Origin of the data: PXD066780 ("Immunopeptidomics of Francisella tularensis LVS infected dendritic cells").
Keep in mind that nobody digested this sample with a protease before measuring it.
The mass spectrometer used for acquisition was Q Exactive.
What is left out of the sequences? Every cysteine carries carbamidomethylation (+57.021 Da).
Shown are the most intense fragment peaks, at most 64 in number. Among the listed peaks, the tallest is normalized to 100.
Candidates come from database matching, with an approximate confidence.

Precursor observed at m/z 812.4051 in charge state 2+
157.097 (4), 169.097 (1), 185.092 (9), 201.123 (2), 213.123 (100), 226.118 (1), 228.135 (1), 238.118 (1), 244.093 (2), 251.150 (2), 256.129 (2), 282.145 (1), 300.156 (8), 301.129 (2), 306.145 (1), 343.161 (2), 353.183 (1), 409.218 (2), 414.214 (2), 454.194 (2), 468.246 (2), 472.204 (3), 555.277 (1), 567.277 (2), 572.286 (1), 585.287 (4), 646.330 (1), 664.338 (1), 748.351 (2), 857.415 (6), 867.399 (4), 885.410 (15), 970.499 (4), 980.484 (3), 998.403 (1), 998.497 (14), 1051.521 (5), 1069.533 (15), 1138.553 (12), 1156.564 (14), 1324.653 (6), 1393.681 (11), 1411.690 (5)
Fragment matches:
  213.123 y(2)
  300.156 y(3)
  468.246 y(5)
  555.277 y(6)
  472.204 b(4)
  585.287 b(5)
  748.351 b(6)
  885.410 b(7)
  998.497 b(8)
  1069.533 b(9)
  1156.564 b(10)
  1324.653 b(12)
  1411.690 b(13)
  282.145 y(3)-H2O
  353.183 y(4)-H2O
  454.194 b(4)-H2O
  567.277 b(5)-H2O
  867.399 b(7)-H2O
  980.484 b(8)-H2O
  1051.521 b(9)-H2O
  1138.553 b(10)-H2O
  1393.681 b(13)-H2O
  201.123 a(2)
  857.415 a(7)
  970.499 a(8)
  157.097 SP-CO internal
  169.097 PA internal
  185.092 SP internal
  238.118 ASP-H2O internal
  244.093 DQ internal
  251.150 HL internal
  256.129 ASP internal
  301.129 YH internal
  343.161 VDQ internal
  409.218 HLAS internal
  414.214 IYH internal
Candidate: EVDQIYHLASPASPP (prob. 0.99)
Modified residues: none
Mass error: +1.0 ppm
Protein: UDP-glucuronic acid decarboxylase 1 (Uxs1, Q91XL3)
Residues: 152-166
Residues the ladder does not order: E1-Q4, P11-A12